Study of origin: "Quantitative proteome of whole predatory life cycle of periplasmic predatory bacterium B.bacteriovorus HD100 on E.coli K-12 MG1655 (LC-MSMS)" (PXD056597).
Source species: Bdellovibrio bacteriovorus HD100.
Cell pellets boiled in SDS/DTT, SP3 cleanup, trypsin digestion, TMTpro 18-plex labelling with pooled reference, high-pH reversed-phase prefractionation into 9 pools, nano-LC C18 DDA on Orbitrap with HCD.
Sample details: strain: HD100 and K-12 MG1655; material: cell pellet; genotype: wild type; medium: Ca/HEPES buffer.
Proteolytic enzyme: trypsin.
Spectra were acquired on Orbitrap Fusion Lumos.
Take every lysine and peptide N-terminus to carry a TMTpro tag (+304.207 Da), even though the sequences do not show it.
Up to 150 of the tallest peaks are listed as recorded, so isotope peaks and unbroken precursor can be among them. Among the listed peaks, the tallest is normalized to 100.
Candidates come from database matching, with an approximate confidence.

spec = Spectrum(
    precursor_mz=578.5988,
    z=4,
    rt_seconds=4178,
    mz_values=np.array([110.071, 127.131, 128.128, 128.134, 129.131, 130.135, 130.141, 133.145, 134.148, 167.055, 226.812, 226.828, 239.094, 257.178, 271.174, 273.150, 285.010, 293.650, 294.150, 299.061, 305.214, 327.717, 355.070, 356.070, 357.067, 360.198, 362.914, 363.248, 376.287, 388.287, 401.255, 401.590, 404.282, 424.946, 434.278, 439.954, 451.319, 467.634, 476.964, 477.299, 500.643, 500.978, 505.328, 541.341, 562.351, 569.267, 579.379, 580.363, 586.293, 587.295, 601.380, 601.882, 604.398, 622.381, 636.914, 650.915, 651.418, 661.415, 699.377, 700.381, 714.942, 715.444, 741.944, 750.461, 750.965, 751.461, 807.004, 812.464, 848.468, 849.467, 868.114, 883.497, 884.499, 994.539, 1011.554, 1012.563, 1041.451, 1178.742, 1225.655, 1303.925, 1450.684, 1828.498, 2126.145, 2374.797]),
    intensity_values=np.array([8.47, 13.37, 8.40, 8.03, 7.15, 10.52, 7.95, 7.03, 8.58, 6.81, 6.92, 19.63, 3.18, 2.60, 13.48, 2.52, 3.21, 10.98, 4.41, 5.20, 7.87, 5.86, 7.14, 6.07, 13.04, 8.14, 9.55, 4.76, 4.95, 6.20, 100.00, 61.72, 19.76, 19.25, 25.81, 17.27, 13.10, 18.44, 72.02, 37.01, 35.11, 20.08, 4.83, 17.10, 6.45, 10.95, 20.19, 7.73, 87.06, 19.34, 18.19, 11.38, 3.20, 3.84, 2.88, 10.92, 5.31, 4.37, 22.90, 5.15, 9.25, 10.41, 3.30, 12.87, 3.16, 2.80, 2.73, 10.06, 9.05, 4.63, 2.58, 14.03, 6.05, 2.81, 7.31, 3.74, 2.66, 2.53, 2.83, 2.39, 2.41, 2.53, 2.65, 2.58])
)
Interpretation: VHLKDVQALLPENAR (confidence 0.99)
PTMs: only the fixed ones | Calculated monoisotopic mass: 2310.3669 Da | Explained intensity: 78% | Source protein: Lipoprotein SmpA/OmlA domain-containing protein (Bd3069, Q6MIS9) | Position in protein: 101-115 | Organism: Bdellovibrio bacteriovorus | Measured neutral mass: 2310.366 Da
Interpreted peaks:
- y3, 360.198
- y5, 586.293
- y5^2+, 293.650
- y6, 699.377
- y7, 812.464
- y8, 883.497
- y9, 1011.554
- y11, 1225.655
- b1, 404.282
- b2, 541.341
- b2^2+, 271.174
- b3^2+, 327.717
- b4^3+, 362.914
- b5^2+, 601.380
- b5^3+, 401.255
- b6^2+, 650.915
- b6^3+, 434.278
- b7^2+, 714.942
- b7^3+, 476.964
- b8^2+, 750.461
- b8^3+, 500.643
- b9^2+, 807.004
- y5-NH3, 569.267
- y9-NH3, 994.539
- b8-NH3^2+, 741.944
- a1, 376.287
- LKD internal, 661.415
- H immonium, 110.071
- whole tag, 305.214
- reporter ion, 127.131
- reporter ion, 128.128
- reporter ion, 128.134
- reporter ion, 129.131
- reporter ion, 130.135
- reporter ion, 130.141
- reporter ion, 133.145
- reporter ion, 134.148
- y5^2+ 13C, 294.150
- b4^3+ 13C, 363.248
- b5^3+ 13C, 401.590
- b7^3+ 13C, 477.299
- b8^3+ 13C, 500.978
- y5 13C, 587.295
- b5^2+ 13C, 601.882
- b6^2+ 13C, 651.418
- y6 13C, 700.381
- b7^2+ 13C, 715.444
- b8^2+ 13C, 750.965
- b8^2+ 13C2, 751.461
- y8 13C, 884.499
- y9 13C, 1012.563